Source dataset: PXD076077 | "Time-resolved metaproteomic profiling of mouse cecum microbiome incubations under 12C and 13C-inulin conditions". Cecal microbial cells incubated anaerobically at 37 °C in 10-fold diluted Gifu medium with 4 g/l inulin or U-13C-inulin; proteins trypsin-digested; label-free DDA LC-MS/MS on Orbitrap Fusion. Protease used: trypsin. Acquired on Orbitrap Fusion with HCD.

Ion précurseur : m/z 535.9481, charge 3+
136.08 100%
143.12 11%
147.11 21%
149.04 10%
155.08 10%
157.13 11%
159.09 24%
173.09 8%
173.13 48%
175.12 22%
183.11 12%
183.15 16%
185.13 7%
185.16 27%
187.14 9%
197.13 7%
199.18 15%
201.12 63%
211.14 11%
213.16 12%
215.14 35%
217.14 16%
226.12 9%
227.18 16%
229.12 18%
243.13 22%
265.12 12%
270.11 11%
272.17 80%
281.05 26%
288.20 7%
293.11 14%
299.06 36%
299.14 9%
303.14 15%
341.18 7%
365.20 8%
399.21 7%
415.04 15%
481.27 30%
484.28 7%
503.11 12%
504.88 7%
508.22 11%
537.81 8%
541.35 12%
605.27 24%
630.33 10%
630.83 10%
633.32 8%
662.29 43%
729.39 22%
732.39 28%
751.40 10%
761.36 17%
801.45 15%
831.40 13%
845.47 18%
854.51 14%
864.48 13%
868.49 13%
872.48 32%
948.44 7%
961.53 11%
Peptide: DKEFIVLVGPSGC(cam)GK - weak; or DKEFLVLVGPSGC(cam)GK - weak
These differ only by I and L, which have the same mass.
Precursor neutral mass: 1604.822 Da
Peaks accounted for for the first candidate:
136.08 100% ?
143.12 11% ?
147.11 21% y1
149.04 10% ?
155.08 10% ?
157.13 11% ?
159.09 24% ?
173.09 8% ?
173.13 48% ?
175.12 22% ?
183.11 12% ?
183.15 16% ?
185.13 7% ?
185.16 27% ?
187.14 9% ?
197.13 7% ?
199.18 15% ?
201.12 63% ?
211.14 11% ?
213.16 12% ?
215.14 35% ?
217.14 16% ?
226.12 9% b2-18
227.18 16% ?
229.12 18% ?
243.13 22% ?
265.12 12% ?
270.11 11% ?
272.17 80% ?
281.05 26% ?
288.20 7% ?
293.11 14% ?
299.06 36% ?
299.14 9% ?
303.14 15% y6^2
341.18 7% ?
365.20 8% ?
399.21 7% ?
415.04 15% ?
481.27 30% ?
484.28 7% ?
503.11 12% ?
504.88 7% ?
508.22 11% y5
537.81 8% ?
541.35 12% ?
605.27 24% y6
630.33 10% ?
630.83 10% ?
633.32 8% b5
662.29 43% y7
729.39 22% ?
732.39 28% b6
751.40 10% ?
761.36 17% y8
801.45 15% ?
831.40 13% ?
845.47 18% b7
854.51 14% ?
864.48 13% ?
868.49 13% ?
872.48 32% ?
948.44 7% ?
961.53 11% ?